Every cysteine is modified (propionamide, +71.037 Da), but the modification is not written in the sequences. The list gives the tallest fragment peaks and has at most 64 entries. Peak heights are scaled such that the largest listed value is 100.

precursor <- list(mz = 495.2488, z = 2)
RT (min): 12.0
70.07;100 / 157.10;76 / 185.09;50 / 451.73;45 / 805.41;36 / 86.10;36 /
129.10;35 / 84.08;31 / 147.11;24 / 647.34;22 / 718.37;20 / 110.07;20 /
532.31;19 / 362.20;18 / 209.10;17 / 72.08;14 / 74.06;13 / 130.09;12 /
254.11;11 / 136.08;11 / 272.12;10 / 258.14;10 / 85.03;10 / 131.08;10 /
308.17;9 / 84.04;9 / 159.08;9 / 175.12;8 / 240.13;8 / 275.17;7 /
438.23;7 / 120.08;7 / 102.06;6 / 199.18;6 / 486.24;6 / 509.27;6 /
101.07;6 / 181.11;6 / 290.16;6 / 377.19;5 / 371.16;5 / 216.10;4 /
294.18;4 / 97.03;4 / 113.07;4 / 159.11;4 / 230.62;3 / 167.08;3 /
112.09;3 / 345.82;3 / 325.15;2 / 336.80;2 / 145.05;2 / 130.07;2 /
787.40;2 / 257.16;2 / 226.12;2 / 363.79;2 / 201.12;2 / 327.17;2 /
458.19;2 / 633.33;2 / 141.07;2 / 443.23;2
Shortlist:
- SPSAN[Deamidated]GLSQK (secure, 99%)
Mods: deamidation on N5
Molecular formula: C40H68N12O17
Calculated mass: 988.4825 Da
Intensity explained: 76%
Bonds covered: 8 of 9
Protein match: Receptor-type tyrosine-protein phosphatase zeta (PTPRZ1, P23471)
Position in protein: 1505-1514
Order taken from the database: G6-L7
Identified fragments:
70.07;100 <Imm-P> / 157.10;76 <a2> / 185.09;50 <b2> / 451.73;45 <y9^2+> / 805.41;36 <y8> / 86.10;36 <Imm-L/I> /
129.10;35 <y1-H2O> / 84.08;31 <Imm-K-NH3> / 147.11;24 <y1> / 647.34;22 <y6> / 718.37;20 <y7> / 110.07;20 <unknown> /
532.31;19 <y5> / 362.20;18 <y3> / 209.10;17 <unknown> / 72.08;14 <unknown> / 74.06;13 <unknown> / 130.09;12 <y1-NH3> /
254.11;11 <b3-H2O> / 136.08;11 <unknown> / 272.12;10 <b3> / 258.14;10 <y2-NH3> / 85.03;10 <unknown> / 131.08;10 <int(SA-CO)> /
308.17;9 <unknown> / 84.04;9 <Imm-Q-NH3> / 159.08;9 <int(SA)> / 175.12;8 <unknown> / 240.13;8 <unknown> / 275.17;7 <y2> /
438.23;7 <unknown> / 120.08;7 <unknown> / 102.06;6 <unknown> / 199.18;6 <unknown> / 486.24;6 <p-H2O^2+> / 509.27;6 <unknown> /
101.07;6 <Imm-Q> / 181.11;6 <unknown> / 290.16;6 <unknown> / 377.19;5 <unknown> / 371.16;5 <int(PSAN[Deamidated])> / 216.10;4 <int(SQ)> /
294.18;4 <unknown> / 97.03;4 <unknown> / 113.07;4 <unknown> / 159.11;4 <unknown> / 230.62;3 <unknown> / 167.08;3 <b2-H2O> /
112.09;3 <unknown> / 345.82;3 <unknown> / 325.15;2 <b4-H2O> / 336.80;2 <unknown> / 145.05;2 <unknown> / 130.07;2 <unknown> /
787.40;2 <y8-H2O> / 257.16;2 <y2-H2O> / 226.12;2 <unknown> / 363.79;2 <unknown> / 201.12;2 <int(LS)> / 327.17;2 <unknown> /
458.19;2 <b5> / 633.33;2 <unknown> / 141.07;2 <int(SA-H2O)> / 443.23;2 <unknown>

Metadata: This one is from Homo sapiens. The sample: material: brain tissue, Brodmann area 39; extract: sarkosyl-insoluble fraction; clinical group: progressive supranuclear palsy. Proteins were digested with trypsin. Fragmentation: HCD; instrument: Q Exactive HF.